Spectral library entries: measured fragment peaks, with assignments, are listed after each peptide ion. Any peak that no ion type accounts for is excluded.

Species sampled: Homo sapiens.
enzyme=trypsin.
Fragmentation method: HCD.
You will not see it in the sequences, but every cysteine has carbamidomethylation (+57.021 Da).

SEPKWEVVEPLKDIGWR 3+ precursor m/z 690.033
189.087 [17%] [a2]
217.082 [16%] [b2]
492.786 [41%] [y8^2]
531.307 [50%] [y4]
618.006 [70%] [y15^3]
618.343 [100%] [y15^3+i]
646.331 [20%] [y5]
656.378 [16%] [y11^2]
720.895 [14%] [y12^2]
721.402 [17%] [y12^2+i]
774.426 [18%] [y6]
813.936 [90%] [y13^2]
926.513 [45%] [y15^2]
927.019 [66%] [y15^2+i]
984.568 [42%] [y8]
1113.617 [12%] [y9]
Posterior probability: 0.99

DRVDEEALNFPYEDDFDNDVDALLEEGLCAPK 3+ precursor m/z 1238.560
261.123 [4%] [internal-PY]
315.203 [12%] [y3]
390.166 [7%] [internal-PYE]
475.234 [13%] [y4]
486.232 [7%] [b4]
505.193 [7%] [internal-PYED]
588.318 [5%] [y5]
595.278 [4%] [b10^2]
615.272 [6%] [b5]
620.220 [10%] [internal-PYEDD]
645.339 [23%] [y6]
744.317 [14%] [b6]
756.373 [2%] [y7-18]
767.291 [5%] [internal-PYEDDF]
774.383 [22%] [y7]
787.360 [2%] [a7]
815.352 [18%] [b7]
885.418 [4%] [y8-18]
900.445 [5%] [a8]
903.425 [42%] [y8]
928.438 [36%] [b8]
1014.487 [3%] [a9]
1016.510 [48%] [y9]
1025.461 [3%] [b9-17]
1042.481 [56%] [b9]
1129.594 [24%] [y10]
1161.556 [26%] [a10]
1171.543 [4%] [b10-18]
1172.528 [7%] [b10-17]
1189.550 [100%] [b10]
1200.629 [19%] [y11]
1254.051 [3%] [y22-18^2]
1263.057 [18%] [y22^2]
1293.037 [3%] [b22^2]
1315.659 [37%] [y12]
1336.594 [7%] [y23^2]
1414.728 [10%] [y13]
1421.671 [2%] [a12]
1449.668 [8%] [b12]
1529.753 [8%] [y14]
1578.710 [7%] [b13]
1643.802 [8%] [y15]
1693.734 [4%] [b14]
1758.827 [8%] [y16]
1808.773 [3%] [b15]
1809.776 [5%] [b15+i]
1905.884 [3%] [y17]
2070.863 [2%] [b17]
2135.954 [4%] [y19]
Posterior probability: 0.99

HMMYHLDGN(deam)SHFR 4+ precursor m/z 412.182
104.054 [2%] [immonium M]
110.072 [100%] [immonium H]
120.081 [2%] [immonium F]
136.076 [5%] [immonium Y]
145.061 [2%] [internal-DG-28]
173.056 [2%] [internal-DG]
175.119 [10%] [y1]
197.104 [2%] [internal-SH-28]
201.124 [2%] [internal-LD-28]
225.099 [3%] [internal-SH]
229.119 [5%] [internal-LD]
230.127 [18%] [y3^2]
251.150 [2%] [internal-HL]
269.107 [12%] [b2]
273.643 [19%] [y4^2]
322.188 [19%] [y2]
350.638 [13%] [b5^2]
359.668 [6%] [y6^2]
361.838 [1%] [y9^3]
382.137 [7%] [b3-18]
400.148 [3%] [b3]
407.180 [2%] [b6^2]
407.679 [6%] [parent-18^4]
407.928 [2%] [parent-17^4]
416.191 [3%] [y10^3]
417.181 [11%] [y7^2]
459.247 [5%] [y3]
459.871 [2%] [y11^3]
473.727 [2%] [y8^2]
535.217 [2%] [a4]
542.253 [5%] [y9^2]
546.279 [10%] [y4]
550.719 [6%] [b9^2]
551.219 [6%] [b9^2+i]
563.211 [19%] [b4]
661.305 [2%] [y5]
672.275 [2%] [a5]
689.304 [2%] [y11^2]
700.270 [5%] [b5]
718.327 [6%] [y6]
815.340 [1%] [y7-18]
833.354 [9%] [y7]
946.439 [2%] [y8]
Posterior probability: 0.99